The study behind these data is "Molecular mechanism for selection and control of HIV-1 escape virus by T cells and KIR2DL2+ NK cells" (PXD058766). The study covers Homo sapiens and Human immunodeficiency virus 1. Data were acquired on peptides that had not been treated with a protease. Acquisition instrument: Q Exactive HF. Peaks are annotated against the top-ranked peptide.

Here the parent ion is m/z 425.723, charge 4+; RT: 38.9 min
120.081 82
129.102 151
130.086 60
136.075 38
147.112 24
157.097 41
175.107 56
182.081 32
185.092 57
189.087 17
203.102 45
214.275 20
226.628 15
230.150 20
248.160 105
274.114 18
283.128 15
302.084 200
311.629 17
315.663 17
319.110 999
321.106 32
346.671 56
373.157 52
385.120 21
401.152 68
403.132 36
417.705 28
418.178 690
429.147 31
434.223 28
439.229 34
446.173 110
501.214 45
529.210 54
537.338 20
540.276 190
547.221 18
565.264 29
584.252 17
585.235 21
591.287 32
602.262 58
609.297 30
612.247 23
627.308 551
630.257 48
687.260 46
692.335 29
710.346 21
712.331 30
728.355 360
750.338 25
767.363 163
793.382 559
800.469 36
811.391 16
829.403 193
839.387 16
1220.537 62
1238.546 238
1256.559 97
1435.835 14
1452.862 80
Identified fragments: y_1 +K (147.112) | y_2 +T (248.160) | y_4 +AD (434.223) | y_5 +M (565.264) | y_6 +F (712.331) | b_2(2+) +KK (129.102) | y_1-17 (130.086) | y_2-18 (230.150) | immonium F (120.081)
Likeliest peptide: KKEM(+15.99)LDVKFMADTK
Posterior probability: 90%
Chemical formula: C74H126N18O23S2
Backbone bonds with an ion: 6 of 13
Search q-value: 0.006
Precursor neutral mass: 1698.863 Da
Order not shown by the fragments: E3-K8, A11-D12